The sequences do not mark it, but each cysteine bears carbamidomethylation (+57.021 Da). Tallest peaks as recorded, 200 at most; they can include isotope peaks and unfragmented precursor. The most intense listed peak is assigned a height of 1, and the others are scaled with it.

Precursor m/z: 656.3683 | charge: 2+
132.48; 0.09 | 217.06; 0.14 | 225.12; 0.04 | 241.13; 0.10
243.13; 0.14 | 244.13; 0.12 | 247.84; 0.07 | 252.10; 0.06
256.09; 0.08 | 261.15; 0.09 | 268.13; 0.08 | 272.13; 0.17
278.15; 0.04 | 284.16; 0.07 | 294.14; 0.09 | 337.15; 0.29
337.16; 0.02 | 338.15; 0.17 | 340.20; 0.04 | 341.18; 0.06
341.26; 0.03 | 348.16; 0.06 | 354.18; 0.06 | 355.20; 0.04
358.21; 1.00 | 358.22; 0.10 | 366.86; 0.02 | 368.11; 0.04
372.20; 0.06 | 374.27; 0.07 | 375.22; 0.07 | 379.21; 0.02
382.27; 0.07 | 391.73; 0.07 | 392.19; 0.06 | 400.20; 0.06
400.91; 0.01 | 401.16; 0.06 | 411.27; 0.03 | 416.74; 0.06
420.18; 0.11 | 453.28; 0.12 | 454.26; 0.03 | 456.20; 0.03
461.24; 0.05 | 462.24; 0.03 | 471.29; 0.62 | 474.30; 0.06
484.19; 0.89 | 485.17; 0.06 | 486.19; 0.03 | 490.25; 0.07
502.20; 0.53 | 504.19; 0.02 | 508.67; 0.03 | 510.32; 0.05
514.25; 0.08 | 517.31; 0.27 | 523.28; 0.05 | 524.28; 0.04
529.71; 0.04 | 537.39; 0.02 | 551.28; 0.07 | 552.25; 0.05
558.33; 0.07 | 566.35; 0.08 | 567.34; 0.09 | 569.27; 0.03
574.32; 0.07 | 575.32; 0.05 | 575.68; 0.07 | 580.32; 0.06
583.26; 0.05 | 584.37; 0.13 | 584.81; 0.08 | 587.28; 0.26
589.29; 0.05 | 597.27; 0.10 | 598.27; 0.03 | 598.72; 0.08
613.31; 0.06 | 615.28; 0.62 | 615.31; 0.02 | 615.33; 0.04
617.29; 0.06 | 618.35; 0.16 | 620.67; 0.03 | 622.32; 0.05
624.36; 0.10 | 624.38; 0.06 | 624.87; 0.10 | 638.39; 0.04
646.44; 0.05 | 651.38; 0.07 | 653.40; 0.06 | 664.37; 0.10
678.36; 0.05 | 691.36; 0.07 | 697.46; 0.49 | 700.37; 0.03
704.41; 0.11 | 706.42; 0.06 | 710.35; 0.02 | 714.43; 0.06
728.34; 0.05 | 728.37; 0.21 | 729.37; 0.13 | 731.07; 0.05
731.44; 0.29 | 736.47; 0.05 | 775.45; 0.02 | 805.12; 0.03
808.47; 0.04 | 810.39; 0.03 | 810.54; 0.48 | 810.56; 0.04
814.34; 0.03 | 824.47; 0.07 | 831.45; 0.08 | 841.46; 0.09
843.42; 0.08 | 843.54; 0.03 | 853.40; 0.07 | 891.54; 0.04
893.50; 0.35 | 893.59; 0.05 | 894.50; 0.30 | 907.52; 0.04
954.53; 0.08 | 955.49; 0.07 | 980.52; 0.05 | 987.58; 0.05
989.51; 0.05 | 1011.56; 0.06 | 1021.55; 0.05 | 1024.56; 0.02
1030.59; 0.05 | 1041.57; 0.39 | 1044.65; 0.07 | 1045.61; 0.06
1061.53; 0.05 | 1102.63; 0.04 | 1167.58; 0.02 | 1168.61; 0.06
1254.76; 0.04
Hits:
* (pyro)-QGVSM(ox)LILLPNK (near certain)
Mods: cyclisation to pyroglutamate on the N-terminus and oxidation on M5
Elemental formula: C59H102N14O17S
Precursor error: -3.6 ppm
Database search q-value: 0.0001
Protein match: Protein Z-dependent protease inhibitor (serpina10b, A0A1S3SPJ9)
Protein positions: 253-264
Precursor neutral mass: 1310.722 Da
Ions assigned:
y3	358.21
b5-H2O	484.19
b6	615.28
y4	471.29
b5	502.20
y6	697.46
y7	810.54
b4-H2O	337.15
a6	587.28
b7	728.37
y5	584.37
b7 13C	729.37
y2-NH3	244.13
y4-H2O	453.28
b6-H2O	597.27
y2	261.15
y5-NH3	567.34
b8	841.46
b3	268.13
b9	954.53
b6-CH4SO	551.28
b5-NH3	485.17
y3-NH3	341.18
int. SM(ox)L	348.16
int. SM(ox)LI	461.24
b10-CH4SO	987.58
y3-H2O	340.20
y4-NH3	454.26
b6-H2O 13C	598.27
a7	700.37
b7-H2O	710.35

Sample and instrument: Proteolysis was carried out with trypsin. What were the spectra measured on? timsTOF Pro.